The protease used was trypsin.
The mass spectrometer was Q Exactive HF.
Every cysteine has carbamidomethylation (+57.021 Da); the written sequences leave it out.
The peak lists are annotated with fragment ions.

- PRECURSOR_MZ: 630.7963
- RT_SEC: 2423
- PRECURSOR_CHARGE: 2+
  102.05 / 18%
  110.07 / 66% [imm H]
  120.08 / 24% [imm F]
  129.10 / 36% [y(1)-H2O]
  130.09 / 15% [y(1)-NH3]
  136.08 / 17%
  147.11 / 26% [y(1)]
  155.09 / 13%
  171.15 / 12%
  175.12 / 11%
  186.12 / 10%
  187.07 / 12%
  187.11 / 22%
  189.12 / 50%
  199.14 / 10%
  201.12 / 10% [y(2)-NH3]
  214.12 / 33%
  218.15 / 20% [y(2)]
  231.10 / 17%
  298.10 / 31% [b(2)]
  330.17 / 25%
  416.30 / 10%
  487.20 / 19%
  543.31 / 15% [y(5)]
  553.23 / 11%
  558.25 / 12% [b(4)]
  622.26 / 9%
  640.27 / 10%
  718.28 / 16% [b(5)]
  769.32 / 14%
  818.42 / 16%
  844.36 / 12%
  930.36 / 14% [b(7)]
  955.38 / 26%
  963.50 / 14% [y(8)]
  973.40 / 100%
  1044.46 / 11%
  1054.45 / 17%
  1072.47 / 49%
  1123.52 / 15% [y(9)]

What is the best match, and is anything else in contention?
HCFICPDIAK (98%)
Probable second peptide in the scan: ETGHQSFGEVVA/2 at m/z 630.80, with y(2) 189.12, b(2) 231.10, b(5) 553.23, b(6) 640.27, b(8) 844.36, b(9) 973.40, b(10) 1072.47